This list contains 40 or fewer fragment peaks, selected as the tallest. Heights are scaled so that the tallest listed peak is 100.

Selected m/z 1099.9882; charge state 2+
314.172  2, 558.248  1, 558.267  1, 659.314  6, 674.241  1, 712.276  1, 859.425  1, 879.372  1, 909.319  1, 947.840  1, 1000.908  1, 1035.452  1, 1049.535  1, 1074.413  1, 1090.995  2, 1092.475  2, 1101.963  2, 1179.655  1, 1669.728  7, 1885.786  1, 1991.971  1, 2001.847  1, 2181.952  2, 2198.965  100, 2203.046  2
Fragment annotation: 558.267 (y(5)), 659.314 (y(6) +T), 859.425 (y(8) +SI), 1669.728 (y(15)), 1885.786 (y(17) +ES), 1000.908 (y(18)++ +D), 314.172 (b(3) +VVD), 1074.413 (b(10)), 1090.995 (p-H2O++), 2198.965 (p)
Interpretation: VVDESPSDMNEHSITC(+57.02)PGPK (fairly high, 90%)
Calculated mass: 2197.9620 Da
Explained intensity: 85%
Bond coverage: 7 of 19
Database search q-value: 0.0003
Protein: Anthrax toxin receptor-like (Antxrl, Q8BVM2)
Position in protein: 298-317
Species: Mus musculus
Order taken from the database: E4-S5, P6-N10, E11-H12, S13-I14, C16-K20

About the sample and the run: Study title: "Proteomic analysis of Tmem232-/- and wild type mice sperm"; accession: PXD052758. Organism(s): Mus musculus. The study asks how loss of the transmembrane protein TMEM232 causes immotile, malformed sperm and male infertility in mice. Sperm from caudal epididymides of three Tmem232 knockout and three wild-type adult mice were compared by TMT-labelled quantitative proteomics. Proteolysis: trypsin. The mass spectrometer used for acquisition was timsTOF Pro. Fragments with a clear isotope pattern were recalculated as singly charged ions.